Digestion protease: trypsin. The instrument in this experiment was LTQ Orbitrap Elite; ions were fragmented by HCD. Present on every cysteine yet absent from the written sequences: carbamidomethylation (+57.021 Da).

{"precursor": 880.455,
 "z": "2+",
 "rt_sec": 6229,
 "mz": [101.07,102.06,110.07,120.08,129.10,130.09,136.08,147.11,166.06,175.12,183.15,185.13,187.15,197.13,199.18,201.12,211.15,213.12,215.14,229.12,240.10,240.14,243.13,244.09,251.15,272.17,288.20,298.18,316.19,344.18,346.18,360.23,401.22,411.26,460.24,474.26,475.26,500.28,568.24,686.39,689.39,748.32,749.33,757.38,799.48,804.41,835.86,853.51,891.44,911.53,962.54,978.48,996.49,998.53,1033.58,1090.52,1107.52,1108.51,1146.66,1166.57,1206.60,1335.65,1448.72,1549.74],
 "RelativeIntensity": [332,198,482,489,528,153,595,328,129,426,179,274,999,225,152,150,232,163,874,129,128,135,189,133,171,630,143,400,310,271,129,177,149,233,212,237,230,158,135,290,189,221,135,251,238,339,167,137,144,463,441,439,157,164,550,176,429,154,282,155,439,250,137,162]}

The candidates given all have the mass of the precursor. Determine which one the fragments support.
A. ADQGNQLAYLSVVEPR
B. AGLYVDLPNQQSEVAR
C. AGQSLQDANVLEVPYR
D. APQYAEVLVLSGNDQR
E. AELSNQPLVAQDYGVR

The answer is A. b and y ions matched: 9 for A, 2 for B, 1 for C, 1 for D and 1 for E.

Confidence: near certain
Assignments: 272.17: y2, 136.08: immonium Y, 1033.58: y9, 962.54: y8, 175.12: y1, 101.07: immonium Q, 686.39: y6, 1146.66: y10, 799.48: y7, 102.06: immonium E, 500.28: y4, 401.22: y3